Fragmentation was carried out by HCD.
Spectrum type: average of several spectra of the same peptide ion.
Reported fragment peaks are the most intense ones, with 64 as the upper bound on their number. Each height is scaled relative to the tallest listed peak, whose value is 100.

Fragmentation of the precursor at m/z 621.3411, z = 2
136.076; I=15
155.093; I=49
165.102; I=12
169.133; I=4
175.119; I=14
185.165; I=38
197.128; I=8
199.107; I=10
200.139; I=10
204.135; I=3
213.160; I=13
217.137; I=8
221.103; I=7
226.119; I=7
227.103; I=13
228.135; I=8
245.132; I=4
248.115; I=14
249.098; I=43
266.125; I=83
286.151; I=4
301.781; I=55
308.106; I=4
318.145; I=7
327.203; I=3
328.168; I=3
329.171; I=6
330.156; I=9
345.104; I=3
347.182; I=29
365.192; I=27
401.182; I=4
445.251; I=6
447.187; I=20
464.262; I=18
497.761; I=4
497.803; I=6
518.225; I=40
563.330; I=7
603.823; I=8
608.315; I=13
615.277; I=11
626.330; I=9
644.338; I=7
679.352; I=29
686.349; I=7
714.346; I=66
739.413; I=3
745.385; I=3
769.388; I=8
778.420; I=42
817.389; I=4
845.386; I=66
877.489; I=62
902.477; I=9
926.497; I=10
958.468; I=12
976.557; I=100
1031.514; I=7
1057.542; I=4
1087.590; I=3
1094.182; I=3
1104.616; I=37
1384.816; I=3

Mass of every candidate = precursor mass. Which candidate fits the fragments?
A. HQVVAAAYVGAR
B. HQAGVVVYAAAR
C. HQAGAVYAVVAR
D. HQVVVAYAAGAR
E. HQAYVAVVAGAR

D fits best. Tally of matched b and y ions: 8 for A, 4 for B, 4 for C, 12 for D and 5 for E.

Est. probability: 99%
Annotated peaks: 175.12 = y1 | 445.25 = y5 | 608.32 = y6 | 679.35 = y7 | 778.42 = y8 | 877.49 = y9 | 976.56 = y10 | 1104.62 = y11 | 266.13 = b2 | 365.19 = b3 | 464.26 = b4 | 563.33 = b5 | 286.15 = y3-NH3 | 1087.59 = y11-NH3 | 248.12 = b2-H2O | 249.10 = b2-NH3 | 347.18 = b3-H2O | 200.14 = int QV-CO | 228.14 = int QV | 327.20 = int QVV | 136.08 = immonium Y